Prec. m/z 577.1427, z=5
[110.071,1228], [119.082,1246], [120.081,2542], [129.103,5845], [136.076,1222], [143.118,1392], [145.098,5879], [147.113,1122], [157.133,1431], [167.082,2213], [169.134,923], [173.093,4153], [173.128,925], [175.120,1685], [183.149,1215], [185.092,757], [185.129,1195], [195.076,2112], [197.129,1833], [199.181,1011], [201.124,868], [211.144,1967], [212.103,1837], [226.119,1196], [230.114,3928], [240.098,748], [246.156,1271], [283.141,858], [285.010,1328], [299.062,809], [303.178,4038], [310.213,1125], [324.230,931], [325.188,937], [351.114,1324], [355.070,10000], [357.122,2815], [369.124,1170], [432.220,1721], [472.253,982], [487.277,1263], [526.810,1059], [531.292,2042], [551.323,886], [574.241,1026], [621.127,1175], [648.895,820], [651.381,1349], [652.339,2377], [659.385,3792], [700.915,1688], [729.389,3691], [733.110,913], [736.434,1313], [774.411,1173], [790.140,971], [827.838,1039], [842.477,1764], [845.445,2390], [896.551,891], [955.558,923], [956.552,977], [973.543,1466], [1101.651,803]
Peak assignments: a2 (145.098) | b2 (173.093) | y2 (303.178) | y5 (659.385) | y7 (845.445) | y4 (531.292) | y3 (432.220) | y12^2+ (700.915) | y1 (175.120) | y8 (973.543) | y11^2+ (651.381) | y13^2+ (736.434) | y8^2+ (487.277) | y6 (774.411) | y8^3+ (325.188) | y19^3+ (733.110) | y9^2+ (551.323)
Putative peptide: TATQLAVNKIKEIAVTVKKADKVEQR - confident
Mods: none; Formula: C126H225N37O39; Monoisotopic mass: 2880.6760 Da; Precursor mass error: +0.4 ppm; Share of listed intensity explained: 32%; Cleavages seen: 14 of 25; Source protein: T-complex protein 1 subunit eta (CCT7, Q99832); Precursor neutral mass: 2880.677 Da; Order taken from the database: T1-A2, T3-V7, N8-I13, T16-V17

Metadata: The origin of the sample is Homo sapiens. The sample was digested using trypsin. Peptides were fragmented with HCD.